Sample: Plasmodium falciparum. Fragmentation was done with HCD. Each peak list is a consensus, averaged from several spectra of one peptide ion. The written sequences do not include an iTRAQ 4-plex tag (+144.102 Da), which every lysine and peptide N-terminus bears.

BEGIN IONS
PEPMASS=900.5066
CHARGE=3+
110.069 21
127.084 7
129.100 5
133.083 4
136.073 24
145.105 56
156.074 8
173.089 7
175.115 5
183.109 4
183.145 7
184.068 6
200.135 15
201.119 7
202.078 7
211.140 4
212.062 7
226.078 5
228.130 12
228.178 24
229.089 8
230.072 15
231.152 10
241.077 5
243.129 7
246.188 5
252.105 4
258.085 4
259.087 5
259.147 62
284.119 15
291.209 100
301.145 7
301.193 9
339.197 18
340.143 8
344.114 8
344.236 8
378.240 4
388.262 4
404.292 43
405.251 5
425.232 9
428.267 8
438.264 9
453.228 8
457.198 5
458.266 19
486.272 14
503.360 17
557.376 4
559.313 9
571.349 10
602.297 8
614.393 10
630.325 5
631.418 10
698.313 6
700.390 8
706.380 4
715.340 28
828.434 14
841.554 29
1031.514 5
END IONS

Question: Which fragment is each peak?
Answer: y1 +K = 291.209, y2 +I = 404.292, y3 +V = 503.360, y4 +Q = 631.418, y6 +PI = 841.554, y7(2+) +K = 557.376, y8(2+) +N = 614.393, b1 +N = 259.147, b3 +IN = 486.272, b5 +DN = 715.340, b6 +I = 828.434, b5-17 = 698.313, a1 = 231.152, a2 = 344.236, int(IS-18) = 183.109, int(PI-28) = 183.145, int(SN-18) = 184.068, int(IN-28) = 200.135, int(IS) = 201.119, int(SN) = 202.078, int(PI) = 211.140, int(IN) = 228.130, int(NN) = 229.089, int(ND) = 230.072, int(LE) = 243.129, int(PIQ) = 339.197, int(NDN) = 344.114, int(PIQV) = 438.264, int(INDN) = 457.198, int(ENNK) = 630.325, intact tag = 145.105

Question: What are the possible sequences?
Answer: NINDNISSNLENNKPIQVIK - confident